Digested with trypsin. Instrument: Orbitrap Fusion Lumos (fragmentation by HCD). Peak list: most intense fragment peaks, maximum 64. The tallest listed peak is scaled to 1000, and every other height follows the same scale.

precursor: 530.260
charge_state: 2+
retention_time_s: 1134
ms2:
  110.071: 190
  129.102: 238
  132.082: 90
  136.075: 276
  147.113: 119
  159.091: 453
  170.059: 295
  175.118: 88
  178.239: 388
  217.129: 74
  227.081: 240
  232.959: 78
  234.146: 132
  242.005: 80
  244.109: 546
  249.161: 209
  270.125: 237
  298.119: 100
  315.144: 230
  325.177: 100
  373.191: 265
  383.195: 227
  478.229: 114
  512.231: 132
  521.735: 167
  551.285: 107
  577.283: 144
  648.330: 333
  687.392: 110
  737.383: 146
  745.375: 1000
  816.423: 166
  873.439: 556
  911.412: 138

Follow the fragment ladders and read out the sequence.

Precursor record: m/z 530.260 | charge 2+ | neutral mass 1058.505 Da.

In the y series, reading runs from the C-terminus and begins at water plus a proton (19.018):
y1 147.113: +128.095 = K
y2 234.146: +87.033 = S
y? 577.283: +343.137 = a stretch of undetermined residues
y? 648.330: +71.047 = A
y? 745.375: +97.045 = P
y? 816.423: +71.048 = A
y? 873.439: +57.016 = G
From the final y ion to the whole peptide (MH+): 186.07 = W

b ladder, read from the N-terminal end, beginning with a proton (1.007):
b2 244.109: +243.102 = perhaps D + Q, or E + N, or G + W (order unknown)
b3 315.144: +71.035 = A

What the steps support is WGAPA(343.137 Da)SK; they leave the rest open.

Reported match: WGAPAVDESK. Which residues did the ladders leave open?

343.137 Da is VDE, whose residues add up to 343.138.
Its calculated mass is 1058.503 Da, and the precursor gives 1058.505.

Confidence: 99%
Explained peaks: y1-H2O+ (129.102); y1+ (147.113); Imm-W (159.091); y2+ (234.146); b2+ (244.109); b3+ (315.144); y7++ (373.191); int(PAVD) (383.195); y5+ (577.283); y6+ (648.330); y7+ (745.375); y8+ (816.423); y9+ (873.439)